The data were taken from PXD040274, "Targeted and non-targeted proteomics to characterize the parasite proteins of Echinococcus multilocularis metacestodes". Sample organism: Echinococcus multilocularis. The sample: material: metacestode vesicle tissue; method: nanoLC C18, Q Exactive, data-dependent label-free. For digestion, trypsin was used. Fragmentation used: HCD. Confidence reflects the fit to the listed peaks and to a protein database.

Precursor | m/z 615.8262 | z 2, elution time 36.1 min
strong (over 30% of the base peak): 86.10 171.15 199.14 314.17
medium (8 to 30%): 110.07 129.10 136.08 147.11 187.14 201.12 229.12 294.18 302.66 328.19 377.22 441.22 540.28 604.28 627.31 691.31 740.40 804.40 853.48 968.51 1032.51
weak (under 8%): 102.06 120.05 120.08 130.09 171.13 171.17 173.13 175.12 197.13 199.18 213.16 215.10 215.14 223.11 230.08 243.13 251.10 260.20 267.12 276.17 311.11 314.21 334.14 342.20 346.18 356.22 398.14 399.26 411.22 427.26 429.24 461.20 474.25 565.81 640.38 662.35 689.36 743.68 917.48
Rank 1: VVDLISYM[Oxidation]FK, 0.99
Molecular formula: C58H91N11O16S
Bond coverage: 8 of 9
Protein: Glyceraldehyde-3-phosphate dehydrogenase (Q27652)
Species: Echinococcus multilocularis
Order not fixed by the main ion series: none
Annotation:
a2: 171.15
b3: 314.17
b2: 199.14
imm(L/I): 86.10
y5-CH4SO: 627.31
y5: 691.31
y8-CH4SO: 968.51
y6-CH4SO: 740.40
y2: 294.18
internal IS: 201.12
y1-H2O: 129.10
y6: 804.40
y3: 441.22
y3-CH4SO: 377.22
imm(Y): 136.08
y8: 1032.51
y4-CH4SO: 540.28
y4: 604.28
internal DL: 229.12
y7-CH4SO: 853.48
internal VDL: 328.19
y1: 147.11
internal IS-CO: 173.13
imm(F): 120.08
internal DLI: 342.20
internal SYM[Oxidation]: 398.14
y1-NH3: 130.09
b4: 427.26
y7: 917.48
internal VD: 215.10
internal SY: 251.10
internal SY-CO: 223.11
internal DLIS: 429.24
internal YM[Oxidation]: 311.11
y2-H2O: 276.17